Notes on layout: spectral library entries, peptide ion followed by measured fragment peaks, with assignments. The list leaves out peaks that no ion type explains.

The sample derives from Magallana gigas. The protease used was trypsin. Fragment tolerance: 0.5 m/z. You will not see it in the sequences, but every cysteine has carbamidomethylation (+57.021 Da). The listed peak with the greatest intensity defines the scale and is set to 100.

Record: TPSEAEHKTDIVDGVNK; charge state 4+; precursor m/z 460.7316
- 199.1 = 3 b2
- 261.2 = 4 y2
- 360.3 = 5 y3
- 417.4 = 17 y4
- 437.1 = 84 b12^3
- 475.4 = 19 b13^3
- 532.3 = 100 y5
- 533.3 = 27 y5 isotope
- 565.4 = 17 b16^3
- 580.6 = 31 y16^3
- 605.5 = 54 b11^2
- 614.4 = 14 y6-NH3
- 631.4 = 10 y6
- 632.4 = 3 y6 isotope
- 655.0 = 20 b12^2
Probability correct: 0.99

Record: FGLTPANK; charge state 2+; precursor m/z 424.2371
- 177.2 = 4 a2
- 205.1 = 16 b2
- 261.2 = 5 y2
- 318.3 = 16 b3
- 401.3 = 24 b4-H2O
- 402.5 = 6 b4-H2O isotope
- 415.1 = 100 parent-H2O^2
- 429.3 = 13 y4
- 430.3 = 4 y4 isotope
- 516.4 = 18 b5
- 517.3 = 8 b5 isotope
- 530.3 = 53 y5
- 531.3 = 14 y5 isotope
- 643.4 = 32 y6
- 644.4 = 11 y6 isotope
- 700.4 = 18 y7
- 701.4 = 9 b7
- 702.3 = 3 b7 isotope
Probability correct: 0.99

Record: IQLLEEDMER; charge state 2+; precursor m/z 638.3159
- 225.3 = 8 b2-NH3
- 242.2 = 32 b2
- 355.3 = 24 b3
- 468.4 = 13 b4
- 550.3 = 12 y4
- 579.4 = 6 b5-H2O
- 597.4 = 10 b5
- 629.5 = 51 parent-H2O^2
- 679.3 = 24 y5
- 680.3 = 9 y5 isotope
- 726.6 = 6 b6
- 808.2 = 48 y6
- 809.3 = 20 y6 isotope
- 823.3 = 15 b7-H2O
- 841.5 = 10 b7
- 921.4 = 49 y7
- 922.4 = 18 y7 isotope
- 1034.4 = 100 y8
- 1035.4 = 39 y8 isotope
Probability correct: 0.99